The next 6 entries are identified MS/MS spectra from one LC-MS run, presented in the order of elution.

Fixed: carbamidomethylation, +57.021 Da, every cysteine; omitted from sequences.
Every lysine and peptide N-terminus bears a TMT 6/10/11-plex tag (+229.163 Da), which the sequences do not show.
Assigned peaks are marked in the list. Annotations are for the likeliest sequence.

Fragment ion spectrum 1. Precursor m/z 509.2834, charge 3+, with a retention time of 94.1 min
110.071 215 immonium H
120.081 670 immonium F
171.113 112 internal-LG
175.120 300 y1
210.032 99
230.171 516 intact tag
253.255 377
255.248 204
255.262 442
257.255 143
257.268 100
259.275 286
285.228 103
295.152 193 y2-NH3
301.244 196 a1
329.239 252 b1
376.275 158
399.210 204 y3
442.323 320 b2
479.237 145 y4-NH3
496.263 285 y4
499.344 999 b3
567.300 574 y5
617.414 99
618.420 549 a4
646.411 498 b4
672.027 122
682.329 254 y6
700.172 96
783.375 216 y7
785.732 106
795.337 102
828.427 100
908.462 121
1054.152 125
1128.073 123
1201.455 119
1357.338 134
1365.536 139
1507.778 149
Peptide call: VLGFPTDAPSHR (confidence 0.99)

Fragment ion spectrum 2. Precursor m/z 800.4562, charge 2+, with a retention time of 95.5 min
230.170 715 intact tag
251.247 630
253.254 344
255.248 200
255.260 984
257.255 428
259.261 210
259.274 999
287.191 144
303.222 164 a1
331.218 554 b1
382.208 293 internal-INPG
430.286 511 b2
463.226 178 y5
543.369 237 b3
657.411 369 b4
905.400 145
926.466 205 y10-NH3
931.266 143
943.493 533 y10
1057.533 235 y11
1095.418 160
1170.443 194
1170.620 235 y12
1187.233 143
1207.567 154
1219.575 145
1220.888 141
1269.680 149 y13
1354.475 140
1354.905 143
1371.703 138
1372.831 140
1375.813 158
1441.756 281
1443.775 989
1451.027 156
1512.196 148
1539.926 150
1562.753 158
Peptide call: TVINPGINVGSGSR (confidence 0.90)

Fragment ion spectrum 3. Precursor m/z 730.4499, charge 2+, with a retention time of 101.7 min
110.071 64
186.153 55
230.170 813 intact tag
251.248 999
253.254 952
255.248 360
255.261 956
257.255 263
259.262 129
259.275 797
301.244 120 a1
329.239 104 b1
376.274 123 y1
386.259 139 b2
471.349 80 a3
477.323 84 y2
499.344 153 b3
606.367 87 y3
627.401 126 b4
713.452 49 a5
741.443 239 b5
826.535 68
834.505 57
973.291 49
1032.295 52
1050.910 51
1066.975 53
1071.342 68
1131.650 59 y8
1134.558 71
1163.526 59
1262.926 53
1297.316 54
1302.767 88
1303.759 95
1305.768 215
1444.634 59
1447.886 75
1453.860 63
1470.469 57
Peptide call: VGLQNIETK (confidence 0.99)

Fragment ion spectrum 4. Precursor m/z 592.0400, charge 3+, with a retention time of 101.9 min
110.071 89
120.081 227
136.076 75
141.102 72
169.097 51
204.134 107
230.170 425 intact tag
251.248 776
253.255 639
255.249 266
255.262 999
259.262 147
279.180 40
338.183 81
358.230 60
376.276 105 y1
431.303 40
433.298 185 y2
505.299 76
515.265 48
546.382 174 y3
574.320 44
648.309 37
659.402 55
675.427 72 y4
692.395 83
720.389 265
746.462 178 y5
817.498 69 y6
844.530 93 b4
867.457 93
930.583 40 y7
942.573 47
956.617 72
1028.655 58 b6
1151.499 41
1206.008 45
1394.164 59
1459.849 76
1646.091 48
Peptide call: KAGELAAELGK (confidence 0.99)

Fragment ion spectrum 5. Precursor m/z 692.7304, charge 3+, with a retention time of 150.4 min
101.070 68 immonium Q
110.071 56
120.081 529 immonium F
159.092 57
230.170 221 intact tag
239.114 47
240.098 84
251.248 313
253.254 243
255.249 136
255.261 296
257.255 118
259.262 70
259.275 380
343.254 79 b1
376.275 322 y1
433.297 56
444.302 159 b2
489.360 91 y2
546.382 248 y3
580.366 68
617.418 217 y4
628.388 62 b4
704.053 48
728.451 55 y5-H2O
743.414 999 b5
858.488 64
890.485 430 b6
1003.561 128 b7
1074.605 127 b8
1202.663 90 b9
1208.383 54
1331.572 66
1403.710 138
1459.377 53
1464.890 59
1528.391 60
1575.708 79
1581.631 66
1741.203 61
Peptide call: LTPSDFLAQQEAGIK (confidence 0.99)

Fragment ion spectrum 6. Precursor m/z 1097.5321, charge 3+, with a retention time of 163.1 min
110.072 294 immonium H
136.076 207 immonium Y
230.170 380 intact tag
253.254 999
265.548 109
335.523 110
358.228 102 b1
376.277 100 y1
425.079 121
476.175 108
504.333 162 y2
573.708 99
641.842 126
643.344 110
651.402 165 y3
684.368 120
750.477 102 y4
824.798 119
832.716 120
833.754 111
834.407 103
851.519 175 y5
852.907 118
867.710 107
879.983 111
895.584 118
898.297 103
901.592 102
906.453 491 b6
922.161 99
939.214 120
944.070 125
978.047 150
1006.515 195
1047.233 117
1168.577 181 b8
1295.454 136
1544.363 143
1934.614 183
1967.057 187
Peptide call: QTQGFDVYCEMNLDEGHWTVFQK (confidence 0.90)

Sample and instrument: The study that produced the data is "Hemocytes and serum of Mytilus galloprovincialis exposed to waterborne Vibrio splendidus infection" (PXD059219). The analysed material came from Mytilus galloprovincialis. Mediterranean mussels were challenged with waterborne Vibrio splendidus for 24 hours and hemolymph proteomes were compared with unchallenged controls. Hemocytes and serum were analysed separately, each as a TMT 10-plex of 5 control and 5 infected pools, fractionated into 8 high-pH fractions. Sample details: run type: fraction series; material: hemocytes; tmt mix: 5 control and 5 Vibrio splendidus infected pools; fraction: high pH fraction 6. Proteolysis: trypsin. The experiment used LTQ Orbitrap Elite as its mass spectrometer.